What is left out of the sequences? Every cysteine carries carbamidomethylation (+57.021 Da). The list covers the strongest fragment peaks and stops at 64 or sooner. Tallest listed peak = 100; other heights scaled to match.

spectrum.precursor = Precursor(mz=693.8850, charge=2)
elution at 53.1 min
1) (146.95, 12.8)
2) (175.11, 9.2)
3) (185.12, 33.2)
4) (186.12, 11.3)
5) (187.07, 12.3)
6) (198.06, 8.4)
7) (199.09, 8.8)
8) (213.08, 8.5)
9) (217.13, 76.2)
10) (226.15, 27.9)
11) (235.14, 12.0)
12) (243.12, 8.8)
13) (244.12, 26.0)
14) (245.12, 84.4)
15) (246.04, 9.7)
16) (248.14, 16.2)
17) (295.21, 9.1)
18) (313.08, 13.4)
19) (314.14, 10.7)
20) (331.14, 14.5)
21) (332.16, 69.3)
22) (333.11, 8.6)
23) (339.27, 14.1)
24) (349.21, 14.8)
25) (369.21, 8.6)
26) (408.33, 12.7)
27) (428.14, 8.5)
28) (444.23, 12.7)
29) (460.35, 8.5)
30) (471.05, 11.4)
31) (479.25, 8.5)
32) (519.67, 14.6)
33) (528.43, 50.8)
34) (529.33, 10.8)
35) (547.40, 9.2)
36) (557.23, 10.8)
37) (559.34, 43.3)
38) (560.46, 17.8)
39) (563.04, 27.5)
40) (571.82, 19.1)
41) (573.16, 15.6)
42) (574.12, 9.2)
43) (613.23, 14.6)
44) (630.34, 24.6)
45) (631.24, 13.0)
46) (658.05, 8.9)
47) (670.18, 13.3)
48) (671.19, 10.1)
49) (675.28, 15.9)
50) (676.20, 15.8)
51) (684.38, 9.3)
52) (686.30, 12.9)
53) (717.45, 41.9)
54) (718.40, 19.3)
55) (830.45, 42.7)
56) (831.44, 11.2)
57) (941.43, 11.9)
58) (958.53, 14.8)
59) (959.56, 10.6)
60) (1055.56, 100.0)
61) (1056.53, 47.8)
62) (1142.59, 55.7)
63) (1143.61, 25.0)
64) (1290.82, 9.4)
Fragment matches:
y2 248.14
y3 349.21
y5 559.34
y6 630.34
y7 717.45
y8 830.45
y9 958.53
y10 1055.56
y10++ 528.43
y11 1142.59
y11++ 571.82
b2 245.12
b3 332.16
b5 557.23
y3-H2O 331.14
y4-H2O 444.23
a2 217.13
y5 M+1 560.46
y6 M+1 631.24
y7 M+1 718.40
y8 M+1 831.44
y9 M+1 959.56
y10 M+1 1056.53
y11 M+1 1143.61
Proposed sequence: PFSPQLSAPITTK - probable
Modified residues: none | Calculated monoisotopic mass: 1385.7555 Da | Precursor mass error: -0.0 ppm | Order not shown by the fragments: P1-F2, P9-I10, T12-K13

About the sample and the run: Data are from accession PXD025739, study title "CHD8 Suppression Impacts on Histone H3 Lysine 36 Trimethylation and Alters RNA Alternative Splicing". The material is from Homo sapiens. Sample details: strain: iPSC-derived neural progenitor line GM8330-8; material: nuclear fraction; treatment: CHD8 immunoprecipitation (antibody NB100-60417, N-terminal); extract: co-immunoprecipitate, in-gel trypsin digest. Protease: trypsin. Peptides were fragmented with HCD and the spectra were recorded on Orbitrap Fusion. Fragment masses are of low resolution, good to about 0.5 m/z.